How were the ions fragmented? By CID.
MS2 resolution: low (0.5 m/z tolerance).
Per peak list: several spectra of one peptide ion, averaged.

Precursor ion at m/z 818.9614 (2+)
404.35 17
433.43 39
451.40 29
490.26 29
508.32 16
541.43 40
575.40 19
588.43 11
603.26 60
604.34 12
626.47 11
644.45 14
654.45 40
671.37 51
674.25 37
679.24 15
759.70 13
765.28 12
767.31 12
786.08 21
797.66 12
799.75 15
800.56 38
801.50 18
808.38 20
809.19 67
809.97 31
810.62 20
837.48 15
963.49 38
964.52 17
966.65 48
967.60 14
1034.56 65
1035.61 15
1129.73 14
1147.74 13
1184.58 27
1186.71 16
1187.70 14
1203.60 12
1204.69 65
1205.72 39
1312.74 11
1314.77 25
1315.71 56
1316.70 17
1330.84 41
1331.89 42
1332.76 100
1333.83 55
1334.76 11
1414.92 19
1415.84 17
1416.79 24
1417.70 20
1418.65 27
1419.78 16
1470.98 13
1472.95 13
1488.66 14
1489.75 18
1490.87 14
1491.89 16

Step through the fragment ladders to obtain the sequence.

The neutral mass is 1635.908 Da for the 2+ precursor at m/z 818.9614.

y ions: C-terminus first, starting mass water plus a proton (19.018):
y1 451.40: +432.38 = K(+304.21)
y2 508.32: +56.92 = G
y3 671.37: +163.05 = Y
y4 800.56: +129.19 = E
y5 963.49: +162.93 = Y
y6 1034.56: +71.07 = A
y7 1147.74: +113.18 = L/I
y8 1204.69: +56.95 = G
Final y -> MH+: 432.23 = Q with the terminal +304.21

b series from the N-terminal end, starting value H+ (1.007):
b1 433.43: +432.42 = Q with the terminal +304.21
b2 490.26: +56.83 = G
b3 603.26: +113.00 = L/I
b4 674.25: +70.99 = A
b5 837.48: +163.23 = Y
b6 966.65: +129.17 = E
b8 1186.71: +220.06 = a gap (could be G + Y, in either order)
What remains between the final b ion and the whole peptide (MH+, less water)? 432.19 = K(+304.21)

We match the spectrum to (itraq8)-QGIAYEYGK(itraq8), calculated mass 1635.908 Da. The steps do not tell L from I, so the letters chosen there are not shown by the ladders.

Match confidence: high
Identified fragments:
1034.56,y6
1204.69,y8
603.26,b3
671.37,y3
966.65,b6
1205.72,y8 13C
433.43,b1
800.56,y4
963.49,y5
674.25,b4
451.40,y1
490.26,b2
575.40,a3
801.50,y4 13C
964.52,y5 13C
1186.71,b8
508.32,y2
837.48,b5
1035.61,y6 13C
1187.70,b8 13C
1129.73,b7 or y7-H2O
967.60,b6 13C
1147.74,y7
604.34,b3 13C